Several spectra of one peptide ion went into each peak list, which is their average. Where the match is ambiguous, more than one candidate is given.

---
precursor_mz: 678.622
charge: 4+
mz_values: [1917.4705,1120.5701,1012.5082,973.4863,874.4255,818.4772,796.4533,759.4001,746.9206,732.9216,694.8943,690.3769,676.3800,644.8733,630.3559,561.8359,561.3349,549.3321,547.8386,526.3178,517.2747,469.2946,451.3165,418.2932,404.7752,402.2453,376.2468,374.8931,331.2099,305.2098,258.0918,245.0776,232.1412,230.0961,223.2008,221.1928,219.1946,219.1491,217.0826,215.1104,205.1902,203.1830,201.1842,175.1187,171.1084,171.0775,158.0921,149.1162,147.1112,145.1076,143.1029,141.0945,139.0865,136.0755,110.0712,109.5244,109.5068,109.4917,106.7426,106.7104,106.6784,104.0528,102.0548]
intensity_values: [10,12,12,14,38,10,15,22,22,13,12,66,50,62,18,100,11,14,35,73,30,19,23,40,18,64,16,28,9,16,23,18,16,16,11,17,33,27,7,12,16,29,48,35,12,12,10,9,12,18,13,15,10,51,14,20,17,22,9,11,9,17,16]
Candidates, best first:
#1 [iTRAQ8plex]-AK[iTRAQ8plex]ENAPC[Carbamidomethyl]IVFVDEIDAVGR [0.99]
Chemical formula: C105[13C]14H195N31[15N]2O36S
Calculated mass: 2710.4574 Da
Intensity explained: 49%
Order not fixed by the main ion series: P6-C7
Peaks accounted for:
m/z 175.12: y1
m/z 232.14: y2
m/z 331.21: y3
m/z 402.25: y4
m/z 517.27: y5
m/z 630.36: y6
m/z 759.40: y7
m/z 874.43: y8
m/z 973.49: y9
m/z 1120.57: y10
m/z 376.25: b1
m/z 404.78: b2(2+)
m/z 469.29: b3(2+)
m/z 526.32: b4(2+)
m/z 561.84: b5(2+)
m/z 690.38: b7(2+)
m/z 746.92: b8(2+)
m/z 796.45: b9(2+)
m/z 158.09: y1-NH3
m/z 215.11: y2-NH3
m/z 171.11: int AV
m/z 217.08: int DE-CO
m/z 230.10: int PC[Carbamidomethyl]-CO
m/z 245.08: int DE
m/z 258.09: int PC[Carbamidomethyl]
m/z 102.05: immonium E
m/z 305.21: whole tag

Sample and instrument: The sample under study is from Arabidopsis thaliana. Fragmentation = HCD.